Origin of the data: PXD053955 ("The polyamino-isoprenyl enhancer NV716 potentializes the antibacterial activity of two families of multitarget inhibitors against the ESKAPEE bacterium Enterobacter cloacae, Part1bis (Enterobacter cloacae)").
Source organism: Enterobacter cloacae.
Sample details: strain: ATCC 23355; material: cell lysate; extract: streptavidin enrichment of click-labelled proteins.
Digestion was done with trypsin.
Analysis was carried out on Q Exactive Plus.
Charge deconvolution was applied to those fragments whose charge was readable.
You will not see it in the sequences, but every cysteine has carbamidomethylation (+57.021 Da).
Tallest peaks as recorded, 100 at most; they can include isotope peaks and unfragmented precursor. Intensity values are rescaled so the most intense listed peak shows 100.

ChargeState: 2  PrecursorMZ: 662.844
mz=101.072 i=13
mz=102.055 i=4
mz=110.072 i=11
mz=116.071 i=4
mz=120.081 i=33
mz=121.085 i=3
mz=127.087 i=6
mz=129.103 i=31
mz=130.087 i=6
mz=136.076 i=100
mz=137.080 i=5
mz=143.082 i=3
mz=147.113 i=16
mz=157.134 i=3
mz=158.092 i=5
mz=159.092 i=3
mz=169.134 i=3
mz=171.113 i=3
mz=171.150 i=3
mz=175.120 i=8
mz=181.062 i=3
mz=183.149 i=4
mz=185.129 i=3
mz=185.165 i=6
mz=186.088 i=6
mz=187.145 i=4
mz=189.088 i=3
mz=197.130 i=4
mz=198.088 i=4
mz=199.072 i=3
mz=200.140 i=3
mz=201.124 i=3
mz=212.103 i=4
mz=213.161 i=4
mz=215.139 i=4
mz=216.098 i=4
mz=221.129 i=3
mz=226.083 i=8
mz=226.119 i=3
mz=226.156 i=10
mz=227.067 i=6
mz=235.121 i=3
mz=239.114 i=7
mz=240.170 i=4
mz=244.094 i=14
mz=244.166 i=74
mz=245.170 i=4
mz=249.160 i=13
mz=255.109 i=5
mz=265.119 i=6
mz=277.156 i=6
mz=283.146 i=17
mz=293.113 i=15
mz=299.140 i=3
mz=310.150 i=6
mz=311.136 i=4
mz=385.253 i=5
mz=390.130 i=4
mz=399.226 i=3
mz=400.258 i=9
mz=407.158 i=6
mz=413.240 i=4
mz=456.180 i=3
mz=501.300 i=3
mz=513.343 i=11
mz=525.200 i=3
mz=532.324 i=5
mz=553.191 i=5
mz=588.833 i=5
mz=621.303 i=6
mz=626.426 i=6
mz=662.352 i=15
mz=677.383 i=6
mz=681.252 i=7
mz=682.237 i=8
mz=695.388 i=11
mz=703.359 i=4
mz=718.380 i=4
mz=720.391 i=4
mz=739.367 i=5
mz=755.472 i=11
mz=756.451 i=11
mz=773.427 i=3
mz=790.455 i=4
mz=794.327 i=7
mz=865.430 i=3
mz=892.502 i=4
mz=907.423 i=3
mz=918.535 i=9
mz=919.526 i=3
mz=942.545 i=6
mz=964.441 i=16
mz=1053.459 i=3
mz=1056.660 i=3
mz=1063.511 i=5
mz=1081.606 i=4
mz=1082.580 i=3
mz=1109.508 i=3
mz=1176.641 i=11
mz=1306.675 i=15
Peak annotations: 101.072 = a1+ | 102.055 = immonium E | 129.103 = y1-H2O+ | 130.087 = y1-NH3+ | 136.076 = immonium Y | 137.080 = immonium Y isotope | 147.113 = y1+ | 169.134 = int. VP-CO | 171.113 = int. LG | 197.130 = int. VP | 216.098 = a2+ | 226.083 = b2-H2O+ | 226.156 = y2-H2O+ | 227.067 = b2-NH3+ | 244.094 = b2+ | 244.166 = y2+ | 245.170 = y2+ isotope | 265.119 = int. YE-CO | 293.113 = int. YE | 390.130 = b3-NH3+ | 400.258 = y4+ | 407.158 = b3+ | 413.240 = int. EILG | 456.180 = int. YYE | 513.343 = y5+ | 553.191 = b4-NH3+ | 626.426 = y6+ | 681.252 = b5-H2O+ | 682.237 = b5-NH3+ | 755.472 = y7+ | 907.423 = b7-H2O+ | 918.535 = y8+ | 964.441 = b8-H2O+ | 1063.511 = b9-H2O+ | 1081.606 = y9+
Peptide: QDYYEILGVPK 99%
Elemental formula: C62H93N13O19; Matched intensity: 55%; From protein: Chaperone protein DnaJ (dnaJ, A0A7H8U950); Residues: 4-14; Organism: Enterobacter cloacae